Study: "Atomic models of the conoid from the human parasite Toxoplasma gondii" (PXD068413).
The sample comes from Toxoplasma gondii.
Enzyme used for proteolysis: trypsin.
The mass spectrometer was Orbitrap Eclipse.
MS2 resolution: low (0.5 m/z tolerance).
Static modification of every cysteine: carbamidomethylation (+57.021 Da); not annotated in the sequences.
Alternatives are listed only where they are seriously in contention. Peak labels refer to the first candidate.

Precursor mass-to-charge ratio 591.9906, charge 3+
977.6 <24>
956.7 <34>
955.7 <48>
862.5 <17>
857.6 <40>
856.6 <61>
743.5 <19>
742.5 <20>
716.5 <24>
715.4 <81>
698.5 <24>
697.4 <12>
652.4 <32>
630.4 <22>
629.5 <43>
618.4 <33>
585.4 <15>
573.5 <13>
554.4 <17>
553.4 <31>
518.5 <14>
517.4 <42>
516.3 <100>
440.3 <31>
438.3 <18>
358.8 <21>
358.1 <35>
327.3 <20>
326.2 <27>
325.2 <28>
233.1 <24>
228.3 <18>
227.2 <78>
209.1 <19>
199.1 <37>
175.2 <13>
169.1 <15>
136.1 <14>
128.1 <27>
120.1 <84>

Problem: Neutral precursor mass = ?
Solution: It comes to 1772.950 Da, via (m/z − 1.00728) × 3.

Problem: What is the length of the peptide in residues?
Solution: Peptide length = 15 residues.

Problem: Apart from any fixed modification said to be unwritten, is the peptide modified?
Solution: None to report.

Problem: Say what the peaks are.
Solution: 120.1 [Imm-F] | 715.4 [y6] | 358.1 [b3] | 618.4 [y5] | 698.5 [b6] | 233.1 [a2] | 977.6 [y8] | 716.5 [y6 isotope] | 862.5 [y7] | 585.4 [b5] | 175.2 [y1] | 697.4 [y6-H2O]

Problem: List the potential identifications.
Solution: FLPVQLVDFPSELNR
How sure: 99%

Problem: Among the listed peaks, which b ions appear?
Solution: b3, b5 and b6.

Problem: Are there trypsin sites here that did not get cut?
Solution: There are none.

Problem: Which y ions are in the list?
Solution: y1, y5, y6, y7 and y8.